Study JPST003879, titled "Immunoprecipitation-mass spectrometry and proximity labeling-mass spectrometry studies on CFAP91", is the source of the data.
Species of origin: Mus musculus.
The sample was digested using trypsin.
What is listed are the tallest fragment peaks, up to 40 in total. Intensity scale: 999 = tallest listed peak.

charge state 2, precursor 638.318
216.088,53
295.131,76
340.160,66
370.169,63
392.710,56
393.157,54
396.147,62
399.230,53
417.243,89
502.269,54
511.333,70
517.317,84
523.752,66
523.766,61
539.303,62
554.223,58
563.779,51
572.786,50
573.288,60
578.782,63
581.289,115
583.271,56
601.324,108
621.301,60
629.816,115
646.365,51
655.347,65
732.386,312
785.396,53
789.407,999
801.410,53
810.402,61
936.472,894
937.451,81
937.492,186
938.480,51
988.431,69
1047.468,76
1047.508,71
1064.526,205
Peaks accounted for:
  417.24 y(3)+
  732.39 y(6)+
  789.41 y(7)+
  936.47 y(8)+
  1064.53 y(9)+
  581.29 y(10)++
  340.16 b(3)+
  988.43 b(9)+
  399.23 y(3)-H2O+
  1047.51 y(9)-NH3+
  523.77 y(9)-H2O++
  572.79 y(10)-NH3++
  573.29 y(10)-NH3++ isotope
Likeliest peptide: [Carbamidomethyl]-GPQFGSEVELR [high]
Modified residues: carbamidomethylation on the N-terminus | Molecular formula: C55H86N16O19 | Theoretical neutral mass: 1274.6255 Da | Protein match: Angiotensin-converting enzyme (Ace, P09470) | Location: 1300-1310 | Protein's organism: Mus musculus | Neutral mass: 1274.621 Da | Residues the ladder does not order: S6-V8, L10-R11